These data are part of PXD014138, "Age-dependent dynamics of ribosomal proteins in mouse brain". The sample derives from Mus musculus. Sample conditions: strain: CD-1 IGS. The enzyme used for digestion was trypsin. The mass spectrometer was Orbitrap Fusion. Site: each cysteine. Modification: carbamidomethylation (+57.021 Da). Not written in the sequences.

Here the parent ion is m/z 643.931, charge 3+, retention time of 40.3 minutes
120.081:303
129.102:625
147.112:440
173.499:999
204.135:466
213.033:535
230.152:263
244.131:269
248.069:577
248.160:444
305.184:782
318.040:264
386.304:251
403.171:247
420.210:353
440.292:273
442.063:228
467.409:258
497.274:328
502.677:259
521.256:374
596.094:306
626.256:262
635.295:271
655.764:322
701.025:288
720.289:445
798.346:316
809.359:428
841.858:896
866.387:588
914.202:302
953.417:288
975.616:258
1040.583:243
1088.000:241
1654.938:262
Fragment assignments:
y1+: 147.11
y2+: 204.14
y3+: 305.18
y4+: 420.21
y5+: 521.26
y6+: 635.30
y8+: 809.36
y9+: 866.39
y10+: 953.42
y14++: 720.29
y16++: 798.35
y17++: 841.86
b2+: 248.07
y1-H2O+: 129.10
internal-SGV: 244.13
Imm-F: 120.08
Match: SCSGVEFSTSGSSNTDTGK with a sodium ion in place of a proton (+21.982 Da); the site is not settled
Probability correct: 0.90
Source protein: Non-selective voltage-gated ion channel VDAC2 (Vdac2, Q60930)
Observed mass: 1928.771 Da